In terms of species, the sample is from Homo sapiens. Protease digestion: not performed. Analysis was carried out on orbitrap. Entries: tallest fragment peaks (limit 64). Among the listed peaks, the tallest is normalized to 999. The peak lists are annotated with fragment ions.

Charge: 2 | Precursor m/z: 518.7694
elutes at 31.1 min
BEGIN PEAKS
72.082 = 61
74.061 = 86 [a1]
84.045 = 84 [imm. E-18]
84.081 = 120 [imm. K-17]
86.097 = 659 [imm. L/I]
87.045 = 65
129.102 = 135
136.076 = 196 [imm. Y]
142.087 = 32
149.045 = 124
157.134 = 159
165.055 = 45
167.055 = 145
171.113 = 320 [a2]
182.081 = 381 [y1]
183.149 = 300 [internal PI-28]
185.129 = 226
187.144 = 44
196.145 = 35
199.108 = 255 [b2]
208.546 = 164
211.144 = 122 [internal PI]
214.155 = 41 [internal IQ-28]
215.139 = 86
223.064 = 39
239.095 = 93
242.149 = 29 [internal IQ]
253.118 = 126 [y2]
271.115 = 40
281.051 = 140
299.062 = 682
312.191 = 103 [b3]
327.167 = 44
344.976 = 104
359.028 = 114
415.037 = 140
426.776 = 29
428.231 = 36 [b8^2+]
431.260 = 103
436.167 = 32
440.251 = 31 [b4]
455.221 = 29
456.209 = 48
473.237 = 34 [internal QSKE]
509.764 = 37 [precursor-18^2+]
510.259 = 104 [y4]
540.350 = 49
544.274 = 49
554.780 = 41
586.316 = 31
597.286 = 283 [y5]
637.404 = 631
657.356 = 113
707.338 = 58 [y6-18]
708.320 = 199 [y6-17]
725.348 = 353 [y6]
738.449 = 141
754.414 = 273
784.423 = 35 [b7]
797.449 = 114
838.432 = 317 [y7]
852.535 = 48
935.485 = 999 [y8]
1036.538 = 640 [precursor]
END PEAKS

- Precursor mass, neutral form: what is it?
  In daltons, 1035.524, from (m/z − 1.00728) × 2.

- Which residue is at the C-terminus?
  Y (tyrosine).

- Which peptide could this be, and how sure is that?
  {"TPIQSKEAY": "confident, 99%"}

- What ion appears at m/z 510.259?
  m/z: 510.259 | Ion: y4 | Description: the last 4 residues (KEAY), charge 1+

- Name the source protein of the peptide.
  Adenylate kinase 4, mitochondrial (AK4, P27144), residues 215 to 223.